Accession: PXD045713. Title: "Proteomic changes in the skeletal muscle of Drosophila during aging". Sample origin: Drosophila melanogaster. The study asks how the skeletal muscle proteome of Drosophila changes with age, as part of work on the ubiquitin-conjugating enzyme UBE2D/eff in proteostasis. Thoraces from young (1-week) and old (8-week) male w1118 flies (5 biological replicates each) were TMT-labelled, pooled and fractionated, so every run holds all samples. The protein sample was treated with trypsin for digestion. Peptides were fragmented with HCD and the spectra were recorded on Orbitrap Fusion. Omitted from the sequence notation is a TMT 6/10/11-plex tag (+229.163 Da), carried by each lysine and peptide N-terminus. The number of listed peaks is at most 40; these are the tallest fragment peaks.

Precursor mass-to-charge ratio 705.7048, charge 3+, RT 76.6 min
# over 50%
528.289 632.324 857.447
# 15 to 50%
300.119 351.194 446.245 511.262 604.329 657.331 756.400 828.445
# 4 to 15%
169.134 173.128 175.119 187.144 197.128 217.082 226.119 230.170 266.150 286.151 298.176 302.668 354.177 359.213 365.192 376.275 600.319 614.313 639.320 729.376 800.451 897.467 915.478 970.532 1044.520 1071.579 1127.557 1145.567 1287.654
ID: ESWPVSETLTVEPQQR
Certainty: 0.99
Alternatives: n/a
Modifications: only the fixed ones; Chemical formula: C90[13C]4H148N23[15N]O31; Calculated mass: 2114.0847 Da; Precursor error: +3.7 ppm; Share of listed intensity explained: 86%; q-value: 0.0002; Stretches of unproven order: P13-Q15
Interpreted peaks: 169.134 internal PV-28, 175.119 y1, 197.128 internal PV, 217.082 internal SE, 226.119 internal PQ, 230.170 intact tag, 286.151 y2-17, 354.177 internal PQQ, 359.213 b1, 446.245 b2, 511.262 y4-17, 528.289 y4, 604.329 a3, 614.313 b3-18, 632.324 b3, 639.320 y5-18, 657.331 y5, 729.376 b4, 756.400 y6, 800.451 a5, 828.445 b5, 857.447 y7, 897.467 b6-18, 915.478 b6, 970.532 y8, 1044.520 b7, 1071.579 y9, 1127.557 b8-18, 1145.567 b8, 1287.654 y11